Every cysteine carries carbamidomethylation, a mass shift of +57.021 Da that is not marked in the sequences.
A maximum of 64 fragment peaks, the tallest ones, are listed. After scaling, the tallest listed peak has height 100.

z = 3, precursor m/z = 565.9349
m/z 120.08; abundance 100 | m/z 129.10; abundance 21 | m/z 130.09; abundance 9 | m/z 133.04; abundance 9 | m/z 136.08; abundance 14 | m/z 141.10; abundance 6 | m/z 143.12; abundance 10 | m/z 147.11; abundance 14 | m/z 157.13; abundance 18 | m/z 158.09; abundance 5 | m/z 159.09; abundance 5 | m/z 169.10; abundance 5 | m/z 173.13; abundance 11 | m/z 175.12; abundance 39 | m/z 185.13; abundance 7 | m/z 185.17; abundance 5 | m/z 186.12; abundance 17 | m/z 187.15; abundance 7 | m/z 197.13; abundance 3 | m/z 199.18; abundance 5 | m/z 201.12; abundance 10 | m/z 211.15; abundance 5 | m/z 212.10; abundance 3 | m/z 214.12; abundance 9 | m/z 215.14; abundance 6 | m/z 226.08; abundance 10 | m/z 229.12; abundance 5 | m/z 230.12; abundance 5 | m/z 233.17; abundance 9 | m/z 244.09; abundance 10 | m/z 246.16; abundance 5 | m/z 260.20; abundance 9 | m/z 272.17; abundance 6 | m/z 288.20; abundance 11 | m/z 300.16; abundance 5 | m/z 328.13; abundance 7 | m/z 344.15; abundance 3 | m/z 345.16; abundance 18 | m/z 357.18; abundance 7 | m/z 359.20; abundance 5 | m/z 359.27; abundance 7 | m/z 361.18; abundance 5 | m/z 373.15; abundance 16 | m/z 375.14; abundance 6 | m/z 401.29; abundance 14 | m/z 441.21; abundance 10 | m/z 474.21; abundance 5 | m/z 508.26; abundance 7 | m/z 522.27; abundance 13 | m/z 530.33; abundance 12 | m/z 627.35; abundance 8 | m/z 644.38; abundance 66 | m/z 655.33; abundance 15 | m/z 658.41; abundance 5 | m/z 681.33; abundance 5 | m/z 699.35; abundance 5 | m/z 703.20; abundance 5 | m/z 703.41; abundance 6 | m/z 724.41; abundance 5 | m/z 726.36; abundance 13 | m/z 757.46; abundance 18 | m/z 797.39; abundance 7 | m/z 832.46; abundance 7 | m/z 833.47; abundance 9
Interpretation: AIDLDPNCAAFFADR, 0.99
Formula: C74H110N20O24S | Mass error: +6.3 ppm | Explained intensity: 32% | Source protein: Protein SGT1 homolog B (SGT1B, Q9SUT5) | Taxon: Arabidopsis thaliana | Residues the ladder does not order: A1-I2, L4-C8, A13-D14
Identified fragments:
  120.08 immonium F
  175.12 y1
  157.13 a2
  655.33 y5
  726.36 y6
  133.04 immonium C(cam)
  797.39 y7
  508.26 y4
  185.13 b2
  158.09 y1-NH3
  300.16 b3
  361.18 y3
  344.15 internal-DLD

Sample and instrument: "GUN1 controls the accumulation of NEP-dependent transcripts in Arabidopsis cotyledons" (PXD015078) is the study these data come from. The biological material was derived from Arabidopsis thaliana. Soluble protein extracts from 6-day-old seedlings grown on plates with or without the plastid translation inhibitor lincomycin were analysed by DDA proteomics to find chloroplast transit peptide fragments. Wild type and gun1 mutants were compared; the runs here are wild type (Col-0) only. Proteolytic enzyme: trypsin. Tandem mass spectra were obtained on Q Exactive.